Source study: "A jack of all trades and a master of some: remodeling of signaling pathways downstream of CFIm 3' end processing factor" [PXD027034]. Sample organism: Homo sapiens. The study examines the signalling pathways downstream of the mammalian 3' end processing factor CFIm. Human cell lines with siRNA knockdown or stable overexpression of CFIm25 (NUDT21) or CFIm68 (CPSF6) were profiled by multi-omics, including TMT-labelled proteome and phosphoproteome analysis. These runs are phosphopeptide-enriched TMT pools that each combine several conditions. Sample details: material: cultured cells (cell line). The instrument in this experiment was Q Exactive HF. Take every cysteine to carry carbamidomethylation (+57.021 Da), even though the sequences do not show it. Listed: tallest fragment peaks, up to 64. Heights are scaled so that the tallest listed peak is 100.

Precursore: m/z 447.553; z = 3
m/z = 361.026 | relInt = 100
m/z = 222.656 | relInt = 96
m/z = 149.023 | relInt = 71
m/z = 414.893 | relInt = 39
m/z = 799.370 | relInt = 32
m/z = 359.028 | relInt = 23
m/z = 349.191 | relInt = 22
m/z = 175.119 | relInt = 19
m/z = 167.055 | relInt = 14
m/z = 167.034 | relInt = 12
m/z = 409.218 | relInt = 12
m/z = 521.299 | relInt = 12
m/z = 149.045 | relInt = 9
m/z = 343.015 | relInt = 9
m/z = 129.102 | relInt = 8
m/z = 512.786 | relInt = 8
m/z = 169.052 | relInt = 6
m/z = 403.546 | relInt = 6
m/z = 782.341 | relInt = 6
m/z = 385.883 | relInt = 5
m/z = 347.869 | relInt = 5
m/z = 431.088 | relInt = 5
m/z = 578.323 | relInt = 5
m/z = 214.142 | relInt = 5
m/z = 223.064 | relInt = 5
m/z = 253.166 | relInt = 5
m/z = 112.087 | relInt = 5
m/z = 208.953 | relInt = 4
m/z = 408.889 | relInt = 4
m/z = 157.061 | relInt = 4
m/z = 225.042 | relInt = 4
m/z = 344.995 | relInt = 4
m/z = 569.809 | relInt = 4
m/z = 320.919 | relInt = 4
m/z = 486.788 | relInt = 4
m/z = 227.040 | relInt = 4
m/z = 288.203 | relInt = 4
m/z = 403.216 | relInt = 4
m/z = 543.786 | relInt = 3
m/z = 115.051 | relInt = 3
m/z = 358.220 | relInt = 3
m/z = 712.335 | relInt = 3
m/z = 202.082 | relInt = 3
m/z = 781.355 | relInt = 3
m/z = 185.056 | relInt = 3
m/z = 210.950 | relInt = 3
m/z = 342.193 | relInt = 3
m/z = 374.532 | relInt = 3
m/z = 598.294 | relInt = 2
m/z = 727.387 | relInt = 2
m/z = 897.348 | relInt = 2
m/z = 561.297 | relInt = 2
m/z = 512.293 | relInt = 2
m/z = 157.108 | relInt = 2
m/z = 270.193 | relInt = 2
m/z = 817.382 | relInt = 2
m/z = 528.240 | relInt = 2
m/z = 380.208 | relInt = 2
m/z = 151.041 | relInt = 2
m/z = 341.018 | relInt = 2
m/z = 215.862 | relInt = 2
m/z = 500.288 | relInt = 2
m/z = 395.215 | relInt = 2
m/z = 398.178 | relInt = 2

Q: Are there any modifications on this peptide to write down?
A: Yes; phosphorylation on S3.

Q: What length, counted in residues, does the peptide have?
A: 10 residues in total.

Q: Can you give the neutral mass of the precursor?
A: The expression (m/z − 1.00728) × 3 evaluates to 1339.637 Da.

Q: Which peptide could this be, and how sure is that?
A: SNS[+79.9663]KERDIRR (confident)

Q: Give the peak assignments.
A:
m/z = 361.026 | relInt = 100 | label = n/a
m/z = 222.656 | relInt = 96 | label = y3²⁺
m/z = 149.023 | relInt = 71 | label = n/a
m/z = 414.893 | relInt = 39 | label = precursor-H3PO4³⁺
m/z = 799.370 | relInt = 32 | label = b7-H3PO4
m/z = 359.028 | relInt = 23 | label = n/a
m/z = 349.191 | relInt = 22 | label = n/a
m/z = 175.119 | relInt = 19 | label = y1
m/z = 167.055 | relInt = 14 | label = n/a
m/z = 167.034 | relInt = 12 | label = n/a
m/z = 409.218 | relInt = 12 | label = n/a
m/z = 521.299 | relInt = 12 | label = y8-H3PO4²⁺
m/z = 149.045 | relInt = 9 | label = n/a
m/z = 343.015 | relInt = 9 | label = n/a
m/z = 129.102 | relInt = 8 | label = n/a
m/z = 512.786 | relInt = 8 | label = n/a
m/z = 169.052 | relInt = 6 | label = n/a
m/z = 403.546 | relInt = 6 | label = n/a
m/z = 782.341 | relInt = 6 | label = n/a
m/z = 385.883 | relInt = 5 | label = n/a
m/z = 347.869 | relInt = 5 | label = n/a
m/z = 431.088 | relInt = 5 | label = n/a
m/z = 578.323 | relInt = 5 | label = y9-H3PO4²⁺
m/z = 214.142 | relInt = 5 | label = y3-NH3²⁺
m/z = 223.064 | relInt = 5 | label = n/a
m/z = 253.166 | relInt = 5 | label = n/a
m/z = 112.087 | relInt = 5 | label = immonium R-NH3
m/z = 208.953 | relInt = 4 | label = n/a
m/z = 408.889 | relInt = 4 | label = n/a
m/z = 157.061 | relInt = 4 | label = n/a
m/z = 225.042 | relInt = 4 | label = n/a
m/z = 344.995 | relInt = 4 | label = n/a
m/z = 569.809 | relInt = 4 | label = n/a
m/z = 320.919 | relInt = 4 | label = n/a
m/z = 486.788 | relInt = 4 | label = y7²⁺
m/z = 227.040 | relInt = 4 | label = n/a
m/z = 288.203 | relInt = 4 | label = n/a
m/z = 403.216 | relInt = 4 | label = n/a
m/z = 543.786 | relInt = 3 | label = n/a
m/z = 115.051 | relInt = 3 | label = n/a
m/z = 358.220 | relInt = 3 | label = y5²⁺
m/z = 712.335 | relInt = 3 | label = n/a
m/z = 202.082 | relInt = 3 | label = b2
m/z = 781.355 | relInt = 3 | label = n/a
m/z = 185.056 | relInt = 3 | label = b2-NH3
m/z = 210.950 | relInt = 3 | label = n/a
m/z = 342.193 | relInt = 3 | label = n/a
m/z = 374.532 | relInt = 3 | label = n/a
m/z = 598.294 | relInt = 2 | label = n/a
m/z = 727.387 | relInt = 2 | label = n/a
m/z = 897.348 | relInt = 2 | label = b7
m/z = 561.297 | relInt = 2 | label = n/a
m/z = 512.293 | relInt = 2 | label = n/a
m/z = 157.108 | relInt = 2 | label = y1-H2O
m/z = 270.193 | relInt = 2 | label = n/a
m/z = 817.382 | relInt = 2 | label = n/a
m/z = 528.240 | relInt = 2 | label = b5-H3PO4
m/z = 380.208 | relInt = 2 | label = n/a
m/z = 151.041 | relInt = 2 | label = n/a
m/z = 341.018 | relInt = 2 | label = n/a
m/z = 215.862 | relInt = 2 | label = n/a
m/z = 500.288 | relInt = 2 | label = n/a
m/z = 395.215 | relInt = 2 | label = n/a
m/z = 398.178 | relInt = 2 | label = n/a

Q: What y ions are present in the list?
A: y1, y3, y5 and y7.